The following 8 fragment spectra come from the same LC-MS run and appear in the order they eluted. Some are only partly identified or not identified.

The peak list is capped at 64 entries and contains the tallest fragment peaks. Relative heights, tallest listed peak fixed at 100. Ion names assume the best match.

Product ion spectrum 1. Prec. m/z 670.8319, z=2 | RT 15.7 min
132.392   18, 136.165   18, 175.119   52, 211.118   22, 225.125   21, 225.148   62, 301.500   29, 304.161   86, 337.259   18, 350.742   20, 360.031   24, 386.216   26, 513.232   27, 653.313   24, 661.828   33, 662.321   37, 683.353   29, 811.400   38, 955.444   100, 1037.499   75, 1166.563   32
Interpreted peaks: y1 = 175.12, y2 = 304.16, y8 = 955.44, b4 = 386.22, b7 = 683.35, b8 = 811.40, b10 = 1037.50, b11 = 1166.56, y4-NH3 = 513.23, precursor-H2O++ = 661.83, precursor-NH3++ = 662.32
Leading candidate: GTARPAEQPEER
Estimated probability: 90%
Alternatives: -
Modifications: none | Bond coverage: 5 of 11

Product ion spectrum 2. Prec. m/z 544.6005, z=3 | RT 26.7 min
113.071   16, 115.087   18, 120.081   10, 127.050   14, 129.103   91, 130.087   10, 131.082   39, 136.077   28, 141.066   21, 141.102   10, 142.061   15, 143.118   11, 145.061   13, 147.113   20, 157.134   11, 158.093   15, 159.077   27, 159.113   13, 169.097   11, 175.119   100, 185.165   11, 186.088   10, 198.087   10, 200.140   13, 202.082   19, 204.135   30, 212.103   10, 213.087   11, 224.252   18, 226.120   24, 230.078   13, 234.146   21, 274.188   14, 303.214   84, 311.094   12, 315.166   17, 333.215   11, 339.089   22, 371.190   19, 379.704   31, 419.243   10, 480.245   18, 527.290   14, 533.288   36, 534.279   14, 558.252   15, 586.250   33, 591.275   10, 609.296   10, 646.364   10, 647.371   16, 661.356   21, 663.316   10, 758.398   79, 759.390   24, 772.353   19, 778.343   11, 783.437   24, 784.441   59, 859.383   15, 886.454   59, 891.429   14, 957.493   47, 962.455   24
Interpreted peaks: y1 = 147.11, y2 = 234.15, y3 = 333.22, y6 = 647.37, b5 = 586.25, y1-H2O = 129.10, y1-NH3 = 130.09, a5 = 558.25
Leading candidate: MVHM(+15.99)APNTSSNIVSK
Estimated probability: 80%
Alternatives: M(+15.99)VHMAPNTSSNIVSK 10%
The doubt is over which residue is modified.

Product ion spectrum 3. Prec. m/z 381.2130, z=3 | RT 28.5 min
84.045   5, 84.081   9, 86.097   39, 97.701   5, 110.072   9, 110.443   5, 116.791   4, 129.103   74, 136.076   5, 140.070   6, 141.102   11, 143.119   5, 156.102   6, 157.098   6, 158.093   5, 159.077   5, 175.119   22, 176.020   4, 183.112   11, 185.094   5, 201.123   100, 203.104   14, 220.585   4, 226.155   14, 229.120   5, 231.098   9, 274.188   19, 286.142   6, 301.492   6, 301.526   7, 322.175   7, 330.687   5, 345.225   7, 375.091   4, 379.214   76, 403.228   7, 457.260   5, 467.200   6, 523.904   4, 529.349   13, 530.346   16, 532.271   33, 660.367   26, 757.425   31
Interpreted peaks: y1 = 175.12, y2 = 274.19, y3 = 403.23, y4 = 532.27, y5 = 660.37, y5++ = 330.69, y6 = 757.43, y6++ = 379.21, y8++ = 457.26, b2 = 229.12, b3 = 286.14, y1-NH3 = 158.09, y5-NH3++ = 322.18, a2 = 201.12, int GV-CO = 129.10, int GV = 157.10, int PK = 226.16, imm E-H2O = 84.05, imm K-NH3 = 84.08, imm L/I = 86.10
Leading candidate: DLGVPKEEVR
Estimated probability: 99%
Alternatives: -
Modifications: none | Bond coverage: 8 of 9

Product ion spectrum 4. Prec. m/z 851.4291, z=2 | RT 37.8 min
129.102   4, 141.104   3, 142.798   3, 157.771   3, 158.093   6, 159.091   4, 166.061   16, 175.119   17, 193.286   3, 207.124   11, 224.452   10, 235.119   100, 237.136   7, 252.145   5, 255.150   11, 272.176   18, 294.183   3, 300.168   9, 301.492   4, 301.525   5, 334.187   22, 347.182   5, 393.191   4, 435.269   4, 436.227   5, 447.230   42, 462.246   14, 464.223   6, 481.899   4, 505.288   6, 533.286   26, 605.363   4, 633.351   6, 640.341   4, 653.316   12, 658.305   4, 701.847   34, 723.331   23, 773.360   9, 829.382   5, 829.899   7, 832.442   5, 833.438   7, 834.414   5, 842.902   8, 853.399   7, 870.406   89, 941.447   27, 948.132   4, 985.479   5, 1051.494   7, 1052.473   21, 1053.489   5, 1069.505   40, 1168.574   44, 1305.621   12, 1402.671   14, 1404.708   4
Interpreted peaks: y1 = 175.12, y5 = 447.23, y9 = 773.36, y10 = 870.41, y11 = 941.45, y12 = 1069.51, y13 = 1168.57, y14 = 1305.62, y14++ = 653.32, y15 = 1402.67, y15++ = 701.85, b2 = 300.17, b5 = 633.35, b7 = 832.44, y1-NH3 = 158.09, y12-H2O = 1051.49, y12-NH3 = 1052.47, b10-H2O++ = 533.29, a2 = 272.18, precursor-NH3++ = 842.90, int PH-CO = 207.12, int PH = 235.12, int HV = 237.14, int PHV = 334.19, int PHVQ = 462.25, imm W = 159.09
Leading candidate: WLPHVQAPGPGDGAGSR
Estimated probability: 99%
Alternatives: -
Modifications: none | Bond coverage: 9 of 16

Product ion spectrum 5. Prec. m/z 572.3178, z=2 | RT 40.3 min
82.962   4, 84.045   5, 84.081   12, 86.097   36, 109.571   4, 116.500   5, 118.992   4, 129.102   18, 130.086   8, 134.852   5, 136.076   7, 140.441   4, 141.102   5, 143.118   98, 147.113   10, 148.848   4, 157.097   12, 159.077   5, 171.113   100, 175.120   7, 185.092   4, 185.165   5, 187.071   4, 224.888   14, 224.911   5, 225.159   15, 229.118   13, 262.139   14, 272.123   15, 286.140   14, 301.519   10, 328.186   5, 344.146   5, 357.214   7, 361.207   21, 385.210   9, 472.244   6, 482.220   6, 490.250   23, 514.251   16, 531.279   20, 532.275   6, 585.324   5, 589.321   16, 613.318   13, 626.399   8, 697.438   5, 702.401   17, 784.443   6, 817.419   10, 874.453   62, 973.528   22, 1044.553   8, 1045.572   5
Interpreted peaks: y1 = 147.11, y2 = 262.14, y3 = 361.21, y4 = 490.25, y5 = 589.32, y6 = 702.40, y7 = 817.42, y8 = 874.45, y9 = 973.53, y10 = 1044.55, b2 = 171.11, y1-H2O = 129.10, y1-NH3 = 130.09, y4-H2O = 472.24, a2 = 143.12, int VG = 157.10, int DI = 229.12, int VGD = 272.12, int GDI = 286.14, int DIV = 328.19, int EVD = 344.15, int VGDI = 385.21, imm E-H2O = 84.05, imm K-NH3 = 84.08, imm L/I = 86.10
Leading candidate: VAVGDIVEVDK
Estimated probability: 99%
Alternatives: -
Modifications: none | Bond coverage: 10 of 10

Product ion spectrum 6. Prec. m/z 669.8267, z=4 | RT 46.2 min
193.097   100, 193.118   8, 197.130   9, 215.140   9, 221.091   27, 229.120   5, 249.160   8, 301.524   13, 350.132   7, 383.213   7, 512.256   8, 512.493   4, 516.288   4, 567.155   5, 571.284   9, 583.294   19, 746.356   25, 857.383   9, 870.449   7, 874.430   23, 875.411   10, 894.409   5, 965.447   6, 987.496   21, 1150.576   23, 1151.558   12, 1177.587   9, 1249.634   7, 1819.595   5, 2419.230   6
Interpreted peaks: y3 = 383.21, y4 = 512.26, y5 = 583.29, y6 = 746.36, y8 = 987.50, y9 = 1150.58, y10 = 1249.63, b2 = 221.09, b3 = 350.13, y7-NH3 = 857.38, a2 = 193.10, int LD = 229.12
Leading candidate: GYELDTQGHLNQAVYLQYAEHAR
Estimated probability: 90%
Alternatives: -
Modifications: none | Bond coverage: 9 of 22

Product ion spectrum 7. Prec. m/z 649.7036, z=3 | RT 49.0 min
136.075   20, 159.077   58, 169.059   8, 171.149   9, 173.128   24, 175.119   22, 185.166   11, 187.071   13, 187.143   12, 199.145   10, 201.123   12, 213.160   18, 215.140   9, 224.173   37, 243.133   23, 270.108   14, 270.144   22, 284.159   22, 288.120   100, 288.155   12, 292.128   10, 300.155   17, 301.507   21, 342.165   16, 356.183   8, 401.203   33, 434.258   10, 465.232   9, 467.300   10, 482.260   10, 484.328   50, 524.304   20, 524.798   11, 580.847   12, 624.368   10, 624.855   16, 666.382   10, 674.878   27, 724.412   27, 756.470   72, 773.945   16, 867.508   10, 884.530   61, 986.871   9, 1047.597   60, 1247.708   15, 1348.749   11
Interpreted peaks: y1 = 175.12, y4 = 484.33, y7 = 756.47, y8 = 884.53, y9 = 1047.60, y9++ = 524.30, y10++ = 580.85, y11 = 1247.71, y11++ = 624.37, y12 = 1348.75, y12++ = 674.88, y13++ = 724.41, y14++ = 773.95, b2 = 159.08, b3 = 288.12, b4 = 401.20, y4-NH3 = 467.30, y8-NH3 = 867.51, y8-NH3++ = 434.26, y12-NH3++ = 666.38, b3-H2O = 270.11, b5-H2O = 482.26, int GE-H2O = 169.06, int VV-CO = 171.15, int VT-CO = 173.13, int LV-CO = 185.17, int GE = 187.07, int VV = 199.15, int VT = 201.12, int LV = 213.16, int EL-CO = 215.14, int EL = 243.13, int VTS-H2O = 270.14, int VTS = 288.16, int YQ = 292.13, int GEL = 300.16, int TSLY = 465.23, imm Y = 136.08
Leading candidate: TGELVVTSLYQGSKPLVR
Estimated probability: 99%
Alternatives: -
Modifications: none | Bond coverage: 12 of 17

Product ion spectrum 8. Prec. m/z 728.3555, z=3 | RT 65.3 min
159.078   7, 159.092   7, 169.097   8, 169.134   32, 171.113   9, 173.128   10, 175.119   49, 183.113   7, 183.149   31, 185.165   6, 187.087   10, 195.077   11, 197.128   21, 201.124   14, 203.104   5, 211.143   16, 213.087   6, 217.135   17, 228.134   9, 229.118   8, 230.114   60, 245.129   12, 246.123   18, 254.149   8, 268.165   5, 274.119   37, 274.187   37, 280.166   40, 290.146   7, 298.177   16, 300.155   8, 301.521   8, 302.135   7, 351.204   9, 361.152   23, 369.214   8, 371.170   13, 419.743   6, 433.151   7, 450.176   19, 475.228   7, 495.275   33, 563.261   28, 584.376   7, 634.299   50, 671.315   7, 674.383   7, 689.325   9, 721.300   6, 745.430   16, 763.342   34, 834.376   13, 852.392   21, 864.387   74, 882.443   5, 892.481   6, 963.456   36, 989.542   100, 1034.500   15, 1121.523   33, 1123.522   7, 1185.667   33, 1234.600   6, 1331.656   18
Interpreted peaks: y1 = 175.12, y2 = 290.15, y3 = 450.18, y4 = 563.26, y5 = 634.30, y6 = 763.34, y7 = 864.39, y8 = 963.46, y9 = 1034.50, y10 = 1121.52, y11 = 1234.60, y12 = 1331.66, b2 = 230.11, b3 = 361.15, b7 = 689.33, b8 = 852.39, y3-NH3 = 433.15, b2-NH3 = 213.09, b7-H2O = 671.32, b8-H2O = 834.38, int SA = 159.08, int AV = 171.11, int LS-CO = 173.13, int LS-H2O = 183.11, int PL-CO = 183.15, int LS = 201.12, int PL = 211.14, int PLS-H2O = 280.17, int PLS = 298.18, int TEA = 302.14, int PLSA = 369.21
Leading candidate: TQMLSAGYPLSAVTEALC(+57.02)DR
Estimated probability: 99%
Alternatives: -
Modifications: carbamidomethylation on C18 | Bond coverage: 15 of 19

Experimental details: Origin (species): Streptomyces peucetius subsp. caesius. Biomass lysed in SDS buffer, chloroform-methanol precipitation, RapiGest, DTT/iodoacetamide, trypsin digestion, StageTip C18 desalting; nanoLC (HSS T3 C18) on Q Exactive HF, positive DDA, MaxQuant LFQ. Digestion protease: trypsin. Acquisition details: instrument Q Exactive HF, fragmentation HCD.